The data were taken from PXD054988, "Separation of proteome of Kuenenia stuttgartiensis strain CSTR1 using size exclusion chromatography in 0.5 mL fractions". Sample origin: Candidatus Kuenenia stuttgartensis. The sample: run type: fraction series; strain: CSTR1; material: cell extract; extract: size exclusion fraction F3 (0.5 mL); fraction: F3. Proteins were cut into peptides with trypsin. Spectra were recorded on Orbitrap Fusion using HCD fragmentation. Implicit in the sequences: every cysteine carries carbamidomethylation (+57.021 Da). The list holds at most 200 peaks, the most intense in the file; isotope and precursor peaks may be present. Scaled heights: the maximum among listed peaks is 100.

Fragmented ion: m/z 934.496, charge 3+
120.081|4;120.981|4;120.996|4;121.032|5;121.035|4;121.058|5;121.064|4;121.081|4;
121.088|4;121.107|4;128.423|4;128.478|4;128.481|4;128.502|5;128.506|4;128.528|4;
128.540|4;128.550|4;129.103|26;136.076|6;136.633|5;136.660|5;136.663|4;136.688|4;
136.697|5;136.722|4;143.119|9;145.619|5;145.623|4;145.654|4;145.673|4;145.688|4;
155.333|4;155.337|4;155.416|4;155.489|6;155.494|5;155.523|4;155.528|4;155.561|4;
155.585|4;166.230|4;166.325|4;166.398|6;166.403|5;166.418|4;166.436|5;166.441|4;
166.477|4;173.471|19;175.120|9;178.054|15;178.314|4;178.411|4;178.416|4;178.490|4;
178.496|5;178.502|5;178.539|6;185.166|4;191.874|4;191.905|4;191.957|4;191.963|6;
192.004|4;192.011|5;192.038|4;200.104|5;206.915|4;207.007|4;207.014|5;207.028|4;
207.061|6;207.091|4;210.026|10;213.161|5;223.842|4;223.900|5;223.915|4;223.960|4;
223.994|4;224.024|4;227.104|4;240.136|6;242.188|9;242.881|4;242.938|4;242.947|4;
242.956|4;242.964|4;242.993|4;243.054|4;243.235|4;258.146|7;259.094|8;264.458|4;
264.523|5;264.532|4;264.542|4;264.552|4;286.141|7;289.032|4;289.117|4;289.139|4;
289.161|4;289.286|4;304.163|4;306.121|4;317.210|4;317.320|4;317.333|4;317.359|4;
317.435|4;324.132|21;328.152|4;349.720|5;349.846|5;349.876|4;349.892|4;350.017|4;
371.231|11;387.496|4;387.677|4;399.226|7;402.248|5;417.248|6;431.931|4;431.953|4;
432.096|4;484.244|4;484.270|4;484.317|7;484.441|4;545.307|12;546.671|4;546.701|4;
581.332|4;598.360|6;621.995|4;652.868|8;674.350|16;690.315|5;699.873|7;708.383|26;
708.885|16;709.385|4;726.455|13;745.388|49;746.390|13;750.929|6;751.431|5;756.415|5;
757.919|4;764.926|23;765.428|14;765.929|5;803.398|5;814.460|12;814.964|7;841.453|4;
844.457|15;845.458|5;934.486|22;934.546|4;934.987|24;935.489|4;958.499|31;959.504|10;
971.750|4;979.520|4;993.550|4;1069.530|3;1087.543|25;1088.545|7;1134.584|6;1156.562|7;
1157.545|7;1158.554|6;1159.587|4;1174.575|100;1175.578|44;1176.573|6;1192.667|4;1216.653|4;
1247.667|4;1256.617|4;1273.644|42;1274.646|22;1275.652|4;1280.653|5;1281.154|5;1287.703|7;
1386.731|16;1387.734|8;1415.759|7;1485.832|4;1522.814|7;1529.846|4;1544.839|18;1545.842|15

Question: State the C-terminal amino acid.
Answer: R (arginine).

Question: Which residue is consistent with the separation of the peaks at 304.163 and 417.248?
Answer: A residue mass of 113.084, that of leucine or isoleucine (L/I), matches the observed gap of 113.085.

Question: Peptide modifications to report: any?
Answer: No, nothing to report.

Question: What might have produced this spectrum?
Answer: IKEINKPETYAQLVSENVAEQLER [high, 99%]

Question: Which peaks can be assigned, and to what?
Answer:
175.120 y1
304.163 y2
417.248 y3
545.307 y4
674.350 y5
745.388 y6
844.457 y7
958.499 y8
1087.543 y9
1174.575 y10
1273.644 y11
1386.731 y12
1159.587 y20++
1280.653 y22++
242.188 b2
371.231 b3
484.317 b4
598.360 b5
726.455 b6
1216.653 b10
1287.703 b11
1415.759 b12
708.383 b12++
764.926 b13++
814.460 b14++
979.520 b17++
1069.530 y9-H2O
1156.562 y10-H2O
1157.545 y10-NH3
1256.617 y11-NH3
581.332 b5-NH3
699.873 b12-NH3++
756.415 b13-NH3++
185.166 int. LV-CO
200.104 int. AQ
213.161 int. LV
227.104 int. PE
240.136 int. KE-H2O
258.146 int. KE
328.152 int. PET
690.315 int. PETYAQ
136.076 imm. Y
708.885 b12++ 13C
709.385 b12++ 13C2
746.390 y6 13C
765.428 b13++ 13C
765.929 b13++ 13C2
814.964 b14++ 13C
845.458 y7 13C
959.504 y8 13C
1088.545 y9 13C
1158.554 y10-NH3 13C
1175.578 y10 13C
1176.573 y10 13C2
1274.646 y11 13C
1275.652 y11 13C2
1281.154 y22++ 13C
1387.734 y12 13C

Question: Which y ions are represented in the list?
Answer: y1, y2, y3, y4, y5, y6, y7, y8, y9, y10, y11, y12, y20 and y22.